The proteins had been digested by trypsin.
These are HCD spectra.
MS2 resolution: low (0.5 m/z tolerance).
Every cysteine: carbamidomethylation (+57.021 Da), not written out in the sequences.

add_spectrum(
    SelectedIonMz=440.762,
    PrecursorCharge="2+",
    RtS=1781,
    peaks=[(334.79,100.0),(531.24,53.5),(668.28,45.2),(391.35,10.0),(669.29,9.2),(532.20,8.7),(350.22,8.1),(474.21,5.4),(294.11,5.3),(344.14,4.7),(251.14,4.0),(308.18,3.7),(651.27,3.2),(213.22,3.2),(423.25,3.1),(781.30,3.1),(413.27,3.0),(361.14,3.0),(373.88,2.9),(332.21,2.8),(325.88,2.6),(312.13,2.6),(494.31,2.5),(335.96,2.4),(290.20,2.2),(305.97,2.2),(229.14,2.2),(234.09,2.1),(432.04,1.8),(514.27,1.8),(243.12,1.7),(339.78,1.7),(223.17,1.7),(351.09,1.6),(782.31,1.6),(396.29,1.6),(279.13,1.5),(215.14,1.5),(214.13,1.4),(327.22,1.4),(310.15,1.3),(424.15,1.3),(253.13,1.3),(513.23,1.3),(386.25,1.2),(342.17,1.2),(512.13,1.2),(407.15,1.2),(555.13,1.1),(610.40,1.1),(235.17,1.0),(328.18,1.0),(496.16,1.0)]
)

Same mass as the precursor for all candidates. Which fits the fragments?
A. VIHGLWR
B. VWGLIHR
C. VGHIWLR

The answer is VIHGLWR, option A. b and y ions matched in the spectrum: 10 for A, 3 for B and 5 for C.

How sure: high
Fragment ions:
  213.22 b2
  332.21 b3-18
  334.79 y5^2+
  344.14 y2-17
  350.22 b3
  351.09 b3 isotope
  361.14 y2
  391.35 y6^2+
  474.21 y3
  531.24 y4
  532.20 y4 isotope
  651.27 y5-17
  668.28 y5
  669.29 y5 isotope
  781.30 y6
  782.31 y6 isotope